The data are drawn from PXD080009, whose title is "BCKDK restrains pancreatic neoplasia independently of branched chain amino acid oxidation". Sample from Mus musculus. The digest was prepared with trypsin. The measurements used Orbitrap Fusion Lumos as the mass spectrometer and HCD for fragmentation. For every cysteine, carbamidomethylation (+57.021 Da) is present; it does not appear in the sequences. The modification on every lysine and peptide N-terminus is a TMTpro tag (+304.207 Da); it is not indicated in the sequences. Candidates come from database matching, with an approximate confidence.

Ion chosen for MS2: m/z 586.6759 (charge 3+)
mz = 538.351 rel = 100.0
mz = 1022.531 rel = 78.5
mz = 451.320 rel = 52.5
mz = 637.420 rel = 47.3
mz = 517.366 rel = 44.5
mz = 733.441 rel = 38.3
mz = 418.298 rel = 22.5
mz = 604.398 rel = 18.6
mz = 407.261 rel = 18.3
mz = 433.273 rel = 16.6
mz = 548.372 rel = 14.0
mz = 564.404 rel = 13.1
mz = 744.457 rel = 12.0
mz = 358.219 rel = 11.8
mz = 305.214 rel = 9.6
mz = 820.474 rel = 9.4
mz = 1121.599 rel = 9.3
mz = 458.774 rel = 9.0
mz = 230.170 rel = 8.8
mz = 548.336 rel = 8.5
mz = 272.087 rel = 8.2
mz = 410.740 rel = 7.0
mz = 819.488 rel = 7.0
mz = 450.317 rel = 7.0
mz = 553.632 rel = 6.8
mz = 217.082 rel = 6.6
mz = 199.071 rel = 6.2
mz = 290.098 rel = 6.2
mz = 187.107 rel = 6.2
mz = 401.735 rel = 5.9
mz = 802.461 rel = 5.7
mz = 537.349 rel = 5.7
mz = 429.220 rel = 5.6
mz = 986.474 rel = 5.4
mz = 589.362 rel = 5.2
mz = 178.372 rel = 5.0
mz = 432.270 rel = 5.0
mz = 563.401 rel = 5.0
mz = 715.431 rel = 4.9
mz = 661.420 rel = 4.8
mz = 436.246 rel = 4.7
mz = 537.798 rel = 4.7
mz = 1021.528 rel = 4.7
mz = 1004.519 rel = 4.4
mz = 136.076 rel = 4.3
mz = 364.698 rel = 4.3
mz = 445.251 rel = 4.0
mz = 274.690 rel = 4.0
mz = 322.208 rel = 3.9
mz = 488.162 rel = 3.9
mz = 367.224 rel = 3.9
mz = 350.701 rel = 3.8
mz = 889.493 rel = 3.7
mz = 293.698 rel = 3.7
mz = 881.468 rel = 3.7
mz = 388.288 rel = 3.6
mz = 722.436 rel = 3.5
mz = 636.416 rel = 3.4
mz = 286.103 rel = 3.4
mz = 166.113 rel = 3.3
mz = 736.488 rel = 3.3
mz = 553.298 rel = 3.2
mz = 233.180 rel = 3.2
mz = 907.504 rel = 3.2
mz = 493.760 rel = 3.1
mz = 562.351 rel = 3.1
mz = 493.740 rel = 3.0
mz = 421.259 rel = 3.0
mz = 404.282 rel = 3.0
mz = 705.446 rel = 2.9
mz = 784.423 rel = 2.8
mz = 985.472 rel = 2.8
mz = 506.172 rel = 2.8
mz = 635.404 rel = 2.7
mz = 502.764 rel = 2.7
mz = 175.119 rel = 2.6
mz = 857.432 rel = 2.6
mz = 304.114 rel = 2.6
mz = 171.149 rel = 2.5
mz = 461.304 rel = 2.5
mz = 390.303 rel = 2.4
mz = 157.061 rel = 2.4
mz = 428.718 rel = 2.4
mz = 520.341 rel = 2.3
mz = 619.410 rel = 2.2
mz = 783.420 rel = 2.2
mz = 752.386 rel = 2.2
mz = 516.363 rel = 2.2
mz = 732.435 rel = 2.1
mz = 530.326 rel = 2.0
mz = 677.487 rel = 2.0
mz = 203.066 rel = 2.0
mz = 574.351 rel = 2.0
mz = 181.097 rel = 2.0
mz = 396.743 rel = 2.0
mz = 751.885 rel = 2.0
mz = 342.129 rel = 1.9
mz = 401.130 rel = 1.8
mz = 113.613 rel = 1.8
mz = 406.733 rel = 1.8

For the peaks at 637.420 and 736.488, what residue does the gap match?
Observed difference: 99.068. Matching residue: valine (V). Residue mass: 99.068.

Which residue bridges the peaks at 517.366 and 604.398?
Taking the difference yields 87.032, in agreement with serine (S), residue mass 87.032.

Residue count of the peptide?
The peptide is 11 residues long.

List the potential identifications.
LVSESSDVVSK, probability 99%

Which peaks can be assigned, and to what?
- 187.107: int VS
- 199.071: int SE-H2O
- 203.066: int SD
- 217.082: int SE
- 272.087: int SSD-H2O
- 286.103: int SES-H2O
- 290.098: int SSD
- 304.114: int SES
- 305.214: tag ion
- 390.303: a1
- 418.298: b1
- 451.320: y1
- 517.366: b2
- 520.341: y2-H2O
- 538.351: y2
- 604.398: b3
- 619.410: y3-H2O
- 637.420: y3
- 705.446: a4
- 715.431: b4-H2O
- 733.441: b4
- 736.488: y4
- 802.461: b5-H2O
- 820.474: b5
- 889.493: b6-H2O
- 907.504: b6
- 1004.519: b7-H2O
- 1022.531: b7
- 1121.599: b8

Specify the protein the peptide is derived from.
Keratin, type II cytoskeletal 8 (Krt8, P11679), residues 480 to 490.

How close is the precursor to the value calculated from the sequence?
m/z calculated: 586.6762. Resulting error: -0.5 ppm.